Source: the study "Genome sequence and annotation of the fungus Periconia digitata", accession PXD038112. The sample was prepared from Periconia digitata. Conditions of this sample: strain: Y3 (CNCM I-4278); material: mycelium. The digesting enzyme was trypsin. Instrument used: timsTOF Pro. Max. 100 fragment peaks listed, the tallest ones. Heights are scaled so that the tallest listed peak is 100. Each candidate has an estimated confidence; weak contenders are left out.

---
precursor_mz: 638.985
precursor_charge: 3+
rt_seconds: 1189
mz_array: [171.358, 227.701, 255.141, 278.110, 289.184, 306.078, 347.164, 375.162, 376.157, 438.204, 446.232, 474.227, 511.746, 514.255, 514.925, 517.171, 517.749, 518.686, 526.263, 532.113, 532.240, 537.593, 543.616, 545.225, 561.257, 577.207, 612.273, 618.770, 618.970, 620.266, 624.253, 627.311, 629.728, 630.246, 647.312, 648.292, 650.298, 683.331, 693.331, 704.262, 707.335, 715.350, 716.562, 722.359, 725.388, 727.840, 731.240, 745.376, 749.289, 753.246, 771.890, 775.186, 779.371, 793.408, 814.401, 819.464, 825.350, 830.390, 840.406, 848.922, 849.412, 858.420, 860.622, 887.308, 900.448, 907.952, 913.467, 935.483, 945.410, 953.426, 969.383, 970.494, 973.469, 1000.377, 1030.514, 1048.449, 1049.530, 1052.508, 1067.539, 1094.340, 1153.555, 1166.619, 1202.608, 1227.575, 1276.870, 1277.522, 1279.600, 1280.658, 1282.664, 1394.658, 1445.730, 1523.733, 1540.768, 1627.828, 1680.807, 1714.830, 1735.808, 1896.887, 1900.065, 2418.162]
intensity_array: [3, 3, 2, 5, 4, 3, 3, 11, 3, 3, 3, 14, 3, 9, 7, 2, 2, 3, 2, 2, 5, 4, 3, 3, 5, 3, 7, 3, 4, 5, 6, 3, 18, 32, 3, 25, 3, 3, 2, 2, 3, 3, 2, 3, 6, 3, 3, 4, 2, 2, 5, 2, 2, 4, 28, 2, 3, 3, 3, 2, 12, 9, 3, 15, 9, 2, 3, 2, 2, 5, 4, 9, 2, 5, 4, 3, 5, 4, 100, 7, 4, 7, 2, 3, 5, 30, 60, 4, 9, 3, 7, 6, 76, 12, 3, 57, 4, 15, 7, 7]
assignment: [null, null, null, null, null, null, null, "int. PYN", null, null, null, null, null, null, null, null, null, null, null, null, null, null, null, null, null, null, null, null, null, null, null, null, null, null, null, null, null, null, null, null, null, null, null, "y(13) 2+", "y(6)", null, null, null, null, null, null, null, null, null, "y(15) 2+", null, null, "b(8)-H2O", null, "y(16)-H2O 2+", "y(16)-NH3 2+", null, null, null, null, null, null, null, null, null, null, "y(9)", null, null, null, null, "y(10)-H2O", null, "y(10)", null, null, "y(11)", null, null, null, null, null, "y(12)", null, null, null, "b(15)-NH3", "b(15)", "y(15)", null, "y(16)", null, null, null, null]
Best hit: TVSSPYNVPASSHVNLDK (99%)
Elemental formula: C83H131N23O29
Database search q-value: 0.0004
Protein match: Uncharacterized protein (PDIGIT_LOCUS5142, A0A9W4U9F7)
Residues: 183-200
Species: Periconia digitata